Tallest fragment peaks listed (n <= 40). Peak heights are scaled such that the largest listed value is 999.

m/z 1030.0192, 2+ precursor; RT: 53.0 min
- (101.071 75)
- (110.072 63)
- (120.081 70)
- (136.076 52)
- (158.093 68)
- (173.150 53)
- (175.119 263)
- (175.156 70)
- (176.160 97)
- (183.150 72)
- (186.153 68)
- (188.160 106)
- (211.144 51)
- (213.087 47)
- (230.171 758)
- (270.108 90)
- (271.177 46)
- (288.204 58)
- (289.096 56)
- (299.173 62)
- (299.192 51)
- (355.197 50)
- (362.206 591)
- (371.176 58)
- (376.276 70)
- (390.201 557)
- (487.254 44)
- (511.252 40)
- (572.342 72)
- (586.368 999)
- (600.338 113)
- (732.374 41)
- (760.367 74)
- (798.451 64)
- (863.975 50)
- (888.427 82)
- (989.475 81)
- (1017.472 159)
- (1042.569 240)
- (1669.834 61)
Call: [TMT6plex]-C[Carbamidomethyl]PLC[Carbamidomethyl]QEPFPDGLQLR, probability 0.99
Modified residues: a TMT 6/10/11-plex tag on the N-terminus, carbamidomethylation on C1 and carbamidomethylation on C4
Precursor error: +0.4 ppm
Share of listed intensity explained: 87%
Protein: E3 ubiquitin-protein ligase TRIM47 (Trim47, Q8C0E3)
Protein positions: 54-68
Residues whose order the peaks leave open: P7-F8, P9-D10, G11-Q13
Interpreted peaks:
* 175.12 = y1+
* 288.20 = y2+
* 586.37 = y5+
* 798.45 = y7+
* 1042.57 = y9+
* 1669.83 = y14+
* 390.20 = b1+
* 487.25 = b2+
* 600.34 = b3+
* 760.37 = b4+
* 888.43 = b5+
* 1017.47 = b6+
* 158.09 = y1-NH3+
* 271.18 = y2-NH3+
* 362.21 = a1+
* 572.34 = a3+
* 732.37 = a4+
* 989.48 = a6+
* 183.15 = int(PL-CO)
* 211.14 = int(PL)
* 213.09 = int(PD)
* 270.11 = int(PDG)
* 289.10 = int(C[Carbamidomethyl]Q)
* 299.17 = int(GLQ)
* 371.18 = int(PLC[Carbamidomethyl])
* 511.25 = int(PDGLQ)
* 101.07 = Imm-Q
* 120.08 = Imm-F
* 230.17 = cleaved tag

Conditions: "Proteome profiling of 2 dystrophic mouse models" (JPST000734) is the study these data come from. The sample was sourced from Mus musculus. Conditions of this sample: strain: C57BL/6 background; material: tibialis anterior muscle; health: mixed: healthy and Duchenne muscular dystrophy models; multiplexed genotypes: wild type, mdx, mdx52 (3 mice each); fraction: IEF fraction 39. Protein cleavage by trypsin. Data were collected with HCD fragmentation on Q Exactive.